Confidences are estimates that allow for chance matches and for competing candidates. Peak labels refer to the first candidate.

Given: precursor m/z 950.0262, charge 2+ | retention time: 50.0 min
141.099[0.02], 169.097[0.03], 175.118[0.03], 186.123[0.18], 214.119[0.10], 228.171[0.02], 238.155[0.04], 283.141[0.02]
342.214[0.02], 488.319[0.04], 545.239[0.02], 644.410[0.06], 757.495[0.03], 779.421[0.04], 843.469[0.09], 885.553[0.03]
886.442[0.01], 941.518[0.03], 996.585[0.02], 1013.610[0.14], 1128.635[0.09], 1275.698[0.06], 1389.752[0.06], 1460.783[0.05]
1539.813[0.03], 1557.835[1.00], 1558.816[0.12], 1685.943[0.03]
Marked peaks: y1 175.118; y4 488.319; y6 644.410; y7 757.495; y8 885.553; y9 1013.610; y10 1128.635; y11 1275.698; y12 1389.752; y13 1460.783; y14 1557.835; y14^2 779.421; y15 1685.943; y15^2 843.469; b2 214.119; b3 342.214; b8 886.442; y9-17 996.585; y14-18 1539.813; a2 186.123; p-17^2 941.518; PA internal 169.097; VK internal 228.171; PAN internal 283.141; PANFD internal 545.239
Sequences that fit:
#1 NVKPANFDQQLGVTIVR, 99%
Modified residues: none | Explained intensity: 92% | Bond coverage: 12 of 16 | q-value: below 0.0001 | From protein: Heat shock protein 60 (SMACR_02337, A0A8S8ZTK5) | Protein positions: 453-469

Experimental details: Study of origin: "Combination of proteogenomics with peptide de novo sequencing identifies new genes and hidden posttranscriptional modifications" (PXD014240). Sample from Sordaria macrospora. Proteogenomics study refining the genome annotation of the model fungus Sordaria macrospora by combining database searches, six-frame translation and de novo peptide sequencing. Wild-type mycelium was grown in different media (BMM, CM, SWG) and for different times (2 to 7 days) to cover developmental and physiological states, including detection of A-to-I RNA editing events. Conditions of this sample: strain: R19027 (wild type); genotype: wild type; genome: PRJNA391581; material: mycelium; time: 7 days; medium: BMM liquid medium; method: trypsin digestion, pH 8. Protease for the digest: trypsin.